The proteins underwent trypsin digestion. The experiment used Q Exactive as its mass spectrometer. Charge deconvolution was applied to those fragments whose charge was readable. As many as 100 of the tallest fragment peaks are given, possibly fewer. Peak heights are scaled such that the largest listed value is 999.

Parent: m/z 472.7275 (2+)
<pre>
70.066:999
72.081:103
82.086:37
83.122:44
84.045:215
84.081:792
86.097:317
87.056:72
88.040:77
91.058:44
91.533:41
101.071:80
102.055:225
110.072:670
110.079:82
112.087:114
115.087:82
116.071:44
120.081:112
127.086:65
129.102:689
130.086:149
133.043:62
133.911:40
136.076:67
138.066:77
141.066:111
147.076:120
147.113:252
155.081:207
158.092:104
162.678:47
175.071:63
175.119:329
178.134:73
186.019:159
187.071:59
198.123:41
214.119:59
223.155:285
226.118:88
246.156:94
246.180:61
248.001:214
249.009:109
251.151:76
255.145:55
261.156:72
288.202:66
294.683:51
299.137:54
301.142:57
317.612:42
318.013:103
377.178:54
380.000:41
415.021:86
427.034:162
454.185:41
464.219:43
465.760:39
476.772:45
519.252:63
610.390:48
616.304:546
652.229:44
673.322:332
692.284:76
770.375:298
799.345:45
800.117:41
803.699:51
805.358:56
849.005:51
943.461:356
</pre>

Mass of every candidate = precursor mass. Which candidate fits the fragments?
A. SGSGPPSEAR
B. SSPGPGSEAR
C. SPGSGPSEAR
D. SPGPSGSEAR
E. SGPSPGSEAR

B. Compare the matched b and y ions: 2 for A, 7 for B, 3 for C, 3 for D and 4 for E.

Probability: 0.99
Fragment annotation: 175.119 y1 +R | 246.156 y2 +A | 519.252 y5 +GSE | 616.304 y6 +P | 673.322 y7 +G | 770.375 y8 +P | 175.071 b2 +SS | 158.092 y1-NH3 | 377.178 y8-NH3++ | 147.076 a2 | 464.219 precursor-NH3++ | 299.137 GPGS internal | 70.066 imm(P) | 84.045 imm(E-H2O) | 102.055 imm(E) | 112.087 imm(R-NH3)